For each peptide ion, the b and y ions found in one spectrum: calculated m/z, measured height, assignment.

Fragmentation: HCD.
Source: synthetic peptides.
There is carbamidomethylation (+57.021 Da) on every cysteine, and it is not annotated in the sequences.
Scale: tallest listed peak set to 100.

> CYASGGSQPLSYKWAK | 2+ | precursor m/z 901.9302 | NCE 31
147.113 12 y1
218.150 11 y2
324.101 99 b2
395.138 92 b3
404.229 37 y3
532.324 35 y4
695.388 14 y5
782.420 18 y6
992.556 100 y8
1207.647 16 y10
1321.690 18 y12
1408.722 13 y13
1479.759 16 y14

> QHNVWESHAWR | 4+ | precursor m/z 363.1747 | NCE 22
175.119 16 y1
266.125 16 b2
285.151 26 y4^2+
328.667 55 y5^2+
361.198 25 y2
380.168 31 b3
393.188 90 y6^2+
432.235 41 y3
479.236 17 b4
486.228 100 y7^2+
569.294 8 y4
592.783 9 y9^2+
656.326 15 y5
785.369 8 y6
971.448 7 y7

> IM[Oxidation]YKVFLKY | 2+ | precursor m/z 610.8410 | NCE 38
182.081 100 y1
261.127 54 b2
310.176 62 y2
423.260 6 y3
424.190 11 b3
456.257 8 b7^2+
554.299 4 y8^2+
570.329 16 y4
669.397 11 y5
797.492 17 y6
798.422 26 b6
960.555 13 y7

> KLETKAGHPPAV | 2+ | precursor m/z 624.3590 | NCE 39
118.086 1 y1
189.123 3 y2
242.186 3 b2
286.176 31 y3
371.229 4 b3
383.229 100 y4
388.724 1 y8^2+
433.248 1 b8^2+
439.248 1 y9^2+
472.277 1 b4
481.775 4 b9^2+
503.769 1 y10^2+
520.288 2 y5
530.301 1 b10^2+
560.311 1 y11^2+
565.819 2 b11^2+
577.309 2 y6
600.372 2 b5
648.346 4 y7
671.409 1 b6
728.430 2 b7
776.441 2 y8
865.489 14 b8
877.489 4 y9
962.542 1 b9
1006.532 4 y10
1119.616 2 y11

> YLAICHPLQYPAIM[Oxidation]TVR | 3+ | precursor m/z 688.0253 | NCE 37
175.119 64 y1
274.187 9 y2
277.155 100 b2
348.192 39 b3
375.235 14 y3
402.226 38 y7^2+
522.270 33 y4
621.307 8 b5
635.354 17 y5
652.855 10 y11^2+
706.392 22 y6
758.365 24 b6
801.400 9 y13^2+
803.444 98 y7
893.461 7 y15^2+
950.003 7 y16^2+
966.508 38 y8
968.502 12 b8
1094.566 17 y9
1096.561 23 b9
1207.650 11 y10
1304.703 62 y11

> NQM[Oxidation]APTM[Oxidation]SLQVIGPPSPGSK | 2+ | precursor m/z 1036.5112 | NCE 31
147.113 10 y1
234.145 3 y2
243.109 32 b2
291.166 4 y3
388.219 51 y4
390.144 41 b3
461.181 18 b4
475.251 3 y5
572.304 7 y6
659.282 3 b6
669.357 64 y7
726.378 100 y8
806.424 9 y16^2+
839.462 34 y9
841.943 5 y17^2+
938.531 17 y10
1066.589 12 y11
1134.492 4 b10
1179.673 7 y12
1266.705 10 y13
1346.644 3 b12
1500.719 5 b14
1611.841 26 y16
1682.878 7 y17

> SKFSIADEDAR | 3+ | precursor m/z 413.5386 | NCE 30
175.119 22 y1
181.095 1 y3^2+
216.134 15 b2
246.156 100 y2
303.130 1 y5^2+
317.682 1 b6^2+
361.183 42 y3
363.203 10 b3
450.235 32 b4
490.226 45 y4
497.230 1 b9^2+
563.319 24 b5
605.253 90 y5
634.356 3 b6
676.290 39 y6
749.383 4 b7
789.374 1 y7
876.406 1 y8